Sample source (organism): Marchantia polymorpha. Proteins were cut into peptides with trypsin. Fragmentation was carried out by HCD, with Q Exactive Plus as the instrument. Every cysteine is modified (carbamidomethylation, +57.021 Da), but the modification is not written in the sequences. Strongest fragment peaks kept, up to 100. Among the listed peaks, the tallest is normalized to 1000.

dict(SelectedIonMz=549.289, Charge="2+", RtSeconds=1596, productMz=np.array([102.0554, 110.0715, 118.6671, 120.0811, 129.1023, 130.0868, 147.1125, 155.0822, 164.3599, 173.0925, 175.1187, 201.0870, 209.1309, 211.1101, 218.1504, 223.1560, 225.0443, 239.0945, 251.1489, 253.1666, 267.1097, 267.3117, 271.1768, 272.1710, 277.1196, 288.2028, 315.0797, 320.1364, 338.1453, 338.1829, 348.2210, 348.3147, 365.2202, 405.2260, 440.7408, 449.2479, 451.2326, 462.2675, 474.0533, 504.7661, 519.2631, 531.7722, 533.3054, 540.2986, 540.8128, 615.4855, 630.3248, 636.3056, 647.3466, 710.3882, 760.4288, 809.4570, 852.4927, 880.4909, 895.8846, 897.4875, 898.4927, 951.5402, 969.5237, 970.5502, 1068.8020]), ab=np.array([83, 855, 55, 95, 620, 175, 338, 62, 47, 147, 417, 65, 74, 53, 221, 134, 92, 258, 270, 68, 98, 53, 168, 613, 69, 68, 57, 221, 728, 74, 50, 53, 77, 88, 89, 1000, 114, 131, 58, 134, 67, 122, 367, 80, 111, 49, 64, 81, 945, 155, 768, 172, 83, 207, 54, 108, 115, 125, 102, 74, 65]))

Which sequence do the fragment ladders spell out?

The uncharged mass of the precursor at m/z 549.289 (2+) is 1096.563 Da.

Start at 19.018 (water plus a proton) and follow the y series from the C-terminus:
y1 175.1187: +156.1009 = R
y2 288.2028: +113.0841 = L/I
y4 462.2675: +174.0647 = tentatively S + S
y5 533.3054: +71.0379 = A
y6 647.3466: +114.0412 = N
y7 760.4288: +113.0822 = L/I
y8 897.4875: +137.0587 = H
Delta (MH+ - last y): 200.08 = a gap that could be A + E

b-ion series, N-terminus onward, starting at 1.007 (a proton):
b2 201.0870: +200.0797 = a gap that could be A + E
b3 338.1453: +137.0583 = H
b4 451.2326: +113.0873 = L/I
b6 636.3056: +185.0730 = a gap that could be A + N, or G + Q

Putting the steps together: (200.0797 Da)HLNA(174.0647 Da)LR. This is not a full sequence. Any L could be I.

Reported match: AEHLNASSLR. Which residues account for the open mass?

The gap of 200.0797 is AE, calculated 200.080.
The gap of 174.0647 is SS, calculated 174.064.
The peptide's calculated mass is 1096.563 Da.

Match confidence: high, 99%
Interpreted peaks: y8++ at 449.2479 | y6 at 647.3466 | immonium H at 110.0715 | y7 at 760.4288 | b3 at 338.1453 | y1 at 175.1187 | y5 at 533.3054 | HL internal at 251.1489 | b3-H2O at 320.1364 | y2-NH3 at 271.1768 | a2 at 173.0925 | y9-H2O++ at 504.7661 | HL-CO internal at 223.1560 | y4 at 462.2675 | y8 isotope at 898.4927 | b4 at 451.2326 | y8 at 897.4875 | EH internal at 267.1097 | immonium E at 102.0554 | b6 at 636.3056 | y2 at 288.2028 | b2 at 201.0870 | y6-NH3 at 630.3248